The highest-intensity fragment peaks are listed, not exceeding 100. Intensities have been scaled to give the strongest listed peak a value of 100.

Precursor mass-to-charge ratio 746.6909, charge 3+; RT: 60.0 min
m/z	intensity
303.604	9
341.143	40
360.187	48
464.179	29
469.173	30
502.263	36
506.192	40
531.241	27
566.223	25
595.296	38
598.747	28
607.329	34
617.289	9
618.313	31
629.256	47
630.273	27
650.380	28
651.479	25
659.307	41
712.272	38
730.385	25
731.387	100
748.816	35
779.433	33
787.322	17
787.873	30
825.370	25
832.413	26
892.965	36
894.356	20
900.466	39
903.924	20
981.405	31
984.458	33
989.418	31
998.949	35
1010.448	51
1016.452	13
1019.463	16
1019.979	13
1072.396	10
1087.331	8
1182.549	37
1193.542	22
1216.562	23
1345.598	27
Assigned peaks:
502.263 y5
617.289 y6
730.385 y7
787.873 y13(2+)
1019.463 y17(2+)
1216.562 b10
1345.598 b11
1010.448 y17-18(2+)
Candidate: SIAYNDYKNFEYIDAAGQR (highly likely, 90%)
Calculated mass: 2237.0389 Da | Error: +5.3 ppm | Intensity explained: 16% | Bond coverage: 7 of 18 | Source protein: SusC-like TonB-dependent receptor (Fjoh_2043, A5FI95) | Location: 423-441 | Protein's organism: Flavobacterium johnsoniae | Precursor neutral mass: 2237.051 Da | Order not fixed by the main ion series: S1-I2, A3-D6, Y7-F10, A15-R19

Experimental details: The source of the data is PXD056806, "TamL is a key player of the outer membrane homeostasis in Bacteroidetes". Material from Flavobacterium johnsoniae was analysed. Experimental condition: medium: CYE medium. Proteolytic enzyme: trypsin. The instrument was timsTOF Pro.